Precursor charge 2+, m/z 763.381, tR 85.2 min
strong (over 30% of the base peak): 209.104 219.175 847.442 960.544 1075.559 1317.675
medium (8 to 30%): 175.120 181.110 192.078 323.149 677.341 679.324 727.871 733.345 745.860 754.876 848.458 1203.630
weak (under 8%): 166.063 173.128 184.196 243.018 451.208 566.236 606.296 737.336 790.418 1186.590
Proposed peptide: AHNQDLGLAGSCLAR (confidence 99%)
Elemental formula: C62H104N22O21S
Share of listed intensity explained: 78%
Cleavages seen: 10 of 14
From protein: Collagen alpha-2(IV) chain (COL4A2, P08572)
Taxon: Homo sapiens
Precursor neutral mass: 1524.747 Da
Identified fragments:
- y_1 +R, 175.120
- y_6, 606.296
- y_7 +A, 677.341
- y_8 +L, 790.418
- y_9 +G, 847.442
- y_10 +L, 960.544
- y_11 +D, 1075.559
- y_12 +Q, 1203.630
- y_13 +N, 1317.675
- y_14++ +H, 727.871
- b_2 +AH, 209.104
- b_3 +N, 323.149
- b_4 +Q, 451.208
- b_5 +D, 566.236
- b_6 +L, 679.324
- y_12-NH3, 1186.590
- a_2, 181.110
- parent-NH3++, 754.876

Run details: The sample was obtained from Homo sapiens. Recorded for this sample: material: laser-microdissected glomeruli (FFPE kidney biopsy); clinical group: C3 glomerulonephritis. Enzyme: trypsin.